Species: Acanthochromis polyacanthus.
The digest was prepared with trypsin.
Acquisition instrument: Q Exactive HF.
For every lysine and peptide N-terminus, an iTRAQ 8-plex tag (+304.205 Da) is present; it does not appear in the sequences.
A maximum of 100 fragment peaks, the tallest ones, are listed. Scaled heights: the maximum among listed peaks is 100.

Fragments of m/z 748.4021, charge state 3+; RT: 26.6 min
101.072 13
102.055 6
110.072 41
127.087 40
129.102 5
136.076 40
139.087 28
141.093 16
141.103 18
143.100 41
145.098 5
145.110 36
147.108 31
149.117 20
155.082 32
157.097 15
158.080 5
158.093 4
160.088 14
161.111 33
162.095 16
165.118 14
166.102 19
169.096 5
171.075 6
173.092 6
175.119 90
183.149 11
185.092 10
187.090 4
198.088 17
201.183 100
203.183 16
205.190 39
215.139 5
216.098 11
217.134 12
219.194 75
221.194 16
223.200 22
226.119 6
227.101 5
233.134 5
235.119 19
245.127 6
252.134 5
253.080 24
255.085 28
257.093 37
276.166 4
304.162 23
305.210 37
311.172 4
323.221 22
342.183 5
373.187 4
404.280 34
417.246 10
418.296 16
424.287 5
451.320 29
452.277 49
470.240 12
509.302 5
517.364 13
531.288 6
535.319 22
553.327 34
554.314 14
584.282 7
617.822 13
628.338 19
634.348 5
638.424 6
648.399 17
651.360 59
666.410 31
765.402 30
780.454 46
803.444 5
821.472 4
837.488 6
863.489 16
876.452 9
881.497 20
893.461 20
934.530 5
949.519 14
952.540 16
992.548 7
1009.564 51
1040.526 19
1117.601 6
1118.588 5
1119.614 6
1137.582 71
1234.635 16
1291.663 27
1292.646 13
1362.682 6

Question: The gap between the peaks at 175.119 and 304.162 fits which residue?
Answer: Observed difference: 129.043. Matching residue: glutamate (E). Residue mass: 129.043.

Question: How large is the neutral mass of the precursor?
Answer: Subtract 1.00728 from the m/z and multiply the result by 3: 2242.184 Da.

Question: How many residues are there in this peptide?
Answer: Number of residues: 17.

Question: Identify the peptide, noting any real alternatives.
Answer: FTLNTAGPPFQNPHIER 99%

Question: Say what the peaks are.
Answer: 101.072: immonium Q, 102.055: immonium E, 110.072: immonium H, 158.093: y1-NH3, 175.119: y1, 226.119: internal AGP, 252.134: internal GPP, 304.162: y2, 305.210: whole tag, 342.183: internal PPF, 373.187: internal PFQ, 417.246: y3, 424.287: a1, 452.277: b1, 470.240: internal PPFQ, 535.319: b2-H2O, 553.327: b2, 584.282: internal PPFQN, 617.822: y10(2+), 638.424: a3, 648.399: b3-H2O, 651.360: y5, 666.410: b3, 765.402: y6, 780.454: b4, 863.489: b5-H2O, 881.497: b5, 893.461: y7, 934.530: b6-H2O, 952.540: b6, 992.548: b7-NH3, 1009.564: b7, 1040.526: y8, 1137.582: y9, 1234.635: y10, 1291.663: y11, 1362.682: y12